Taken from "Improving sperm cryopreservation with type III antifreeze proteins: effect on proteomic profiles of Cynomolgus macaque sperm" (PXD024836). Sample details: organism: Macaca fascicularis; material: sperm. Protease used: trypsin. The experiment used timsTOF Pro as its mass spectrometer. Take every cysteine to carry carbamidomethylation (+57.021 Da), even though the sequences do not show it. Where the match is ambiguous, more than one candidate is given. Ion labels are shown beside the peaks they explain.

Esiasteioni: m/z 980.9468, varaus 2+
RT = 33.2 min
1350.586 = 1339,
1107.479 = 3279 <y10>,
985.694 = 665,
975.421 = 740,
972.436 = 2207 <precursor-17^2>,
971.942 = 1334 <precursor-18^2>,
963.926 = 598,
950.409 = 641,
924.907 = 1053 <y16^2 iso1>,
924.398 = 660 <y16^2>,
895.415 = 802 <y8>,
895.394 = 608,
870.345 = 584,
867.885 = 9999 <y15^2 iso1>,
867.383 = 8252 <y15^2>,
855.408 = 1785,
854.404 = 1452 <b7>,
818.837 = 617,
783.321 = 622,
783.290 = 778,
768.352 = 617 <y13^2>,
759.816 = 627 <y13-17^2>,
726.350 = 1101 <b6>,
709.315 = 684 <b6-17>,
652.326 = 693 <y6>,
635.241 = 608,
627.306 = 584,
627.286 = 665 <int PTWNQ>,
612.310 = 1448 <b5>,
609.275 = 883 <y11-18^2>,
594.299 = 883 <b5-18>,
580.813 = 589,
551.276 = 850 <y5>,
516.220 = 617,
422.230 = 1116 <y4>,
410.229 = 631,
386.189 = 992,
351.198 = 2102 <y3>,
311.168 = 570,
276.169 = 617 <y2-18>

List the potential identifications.
LNPTWNQPDQDTEAGFK - very high